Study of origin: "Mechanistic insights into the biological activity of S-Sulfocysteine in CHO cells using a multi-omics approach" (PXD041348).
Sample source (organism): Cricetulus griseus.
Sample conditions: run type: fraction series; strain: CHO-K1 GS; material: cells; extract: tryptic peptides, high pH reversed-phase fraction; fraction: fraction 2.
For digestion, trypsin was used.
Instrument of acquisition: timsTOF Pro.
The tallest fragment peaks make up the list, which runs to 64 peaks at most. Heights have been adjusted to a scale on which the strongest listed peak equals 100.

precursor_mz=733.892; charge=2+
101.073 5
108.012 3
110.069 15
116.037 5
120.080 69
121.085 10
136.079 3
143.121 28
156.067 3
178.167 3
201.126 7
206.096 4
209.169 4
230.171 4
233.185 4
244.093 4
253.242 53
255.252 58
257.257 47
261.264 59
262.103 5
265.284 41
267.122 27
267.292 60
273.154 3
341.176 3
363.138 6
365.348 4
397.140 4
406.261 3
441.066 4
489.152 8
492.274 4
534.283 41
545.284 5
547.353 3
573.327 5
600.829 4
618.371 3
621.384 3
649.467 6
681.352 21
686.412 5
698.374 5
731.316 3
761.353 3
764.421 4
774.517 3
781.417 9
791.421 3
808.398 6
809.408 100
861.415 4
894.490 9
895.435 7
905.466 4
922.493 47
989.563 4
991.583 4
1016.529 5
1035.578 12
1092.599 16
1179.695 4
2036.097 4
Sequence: [+304.2071]-NDFQLIGIQD
Confidence in the match: confident
Matched intensity: 37%; Neutral mass: 1465.769 Da; Order not shown by the fragments: N1-D2, Q9-D10
Explained peaks: imm. F (120.08) | imm. F isotope (121.09) | y2-H2O (244.09) | y2 (262.10) | b2 (534.28) | b3 (681.35) | a4 (781.42) | b4 (809.41) | b5-NH3 (905.47) | b5 (922.49) | b6 (1035.58) | b7 (1092.60)